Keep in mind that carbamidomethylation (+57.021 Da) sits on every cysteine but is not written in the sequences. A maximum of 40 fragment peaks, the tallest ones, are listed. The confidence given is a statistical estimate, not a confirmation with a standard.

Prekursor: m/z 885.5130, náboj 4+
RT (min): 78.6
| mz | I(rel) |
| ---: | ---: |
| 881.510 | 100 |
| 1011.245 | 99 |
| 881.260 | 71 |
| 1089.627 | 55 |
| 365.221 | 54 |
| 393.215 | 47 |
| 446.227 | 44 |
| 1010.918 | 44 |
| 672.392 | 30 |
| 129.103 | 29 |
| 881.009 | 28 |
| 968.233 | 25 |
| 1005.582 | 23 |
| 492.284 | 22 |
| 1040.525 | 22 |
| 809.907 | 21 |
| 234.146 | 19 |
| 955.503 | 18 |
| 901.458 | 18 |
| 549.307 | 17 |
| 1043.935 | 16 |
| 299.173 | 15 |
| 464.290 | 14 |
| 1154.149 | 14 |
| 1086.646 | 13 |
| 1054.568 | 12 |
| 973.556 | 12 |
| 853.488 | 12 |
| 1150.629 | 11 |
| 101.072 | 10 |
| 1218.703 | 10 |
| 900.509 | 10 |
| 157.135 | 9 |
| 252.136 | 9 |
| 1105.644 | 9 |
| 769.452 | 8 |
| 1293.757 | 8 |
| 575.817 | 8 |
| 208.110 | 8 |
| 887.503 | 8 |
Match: QPALVGAPGLSIKEPAPLPSRPQVPTPAPLLPDSK
Posterior probability: 90%
Modified residues: none; Elemental formula: C162H268N42O46; Error: +8.6 ppm; Intensity explained: 75%; Backbone bonds with an ion: 11 of 34; Protein's organism: Homo sapiens; Observed mass: 3538.023 Da; Order not shown by the fragments: Q1-L4, G6-A7, P8-K13, P15-A16, P17-L18, P19-A28, P32-D33, S34-K35
Marked peaks: 101.072 a1, 129.103 y1-H2O, 208.110 b2-H2O, 234.146 y2, 393.215 b4-NH3, 446.227 y4, 492.284 b5-NH3, 549.307 b6-NH3, 672.392 y6, 769.452 y7, 881.009 prec-H2O++++, 881.260 prec-NH3++++, 881.510 prec-NH3++++ M+1, 887.503 b10-NH3, 900.509 y17++, 968.233 y28+++, 973.556 b11-H2O, 1005.582 y19++, 1010.918 y30+++, 1011.245 y30+++ M+1, 1043.935 y31+++, 1086.646 b12-H2O, 1089.627 y21++, 1154.149 y22++

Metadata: The sample derives from Homo sapiens. Sample conditions: extract: whole proteome; method: triplex SILAC (light/medium/heavy), basic reversed-phase fractionation, Q Exactive; silac mix: light DMSO, medium lenalidomide 1 uM, heavy lenalidomide 10 uM; fraction: 19. Enzyme: trypsin. Fragmentation type: HCD.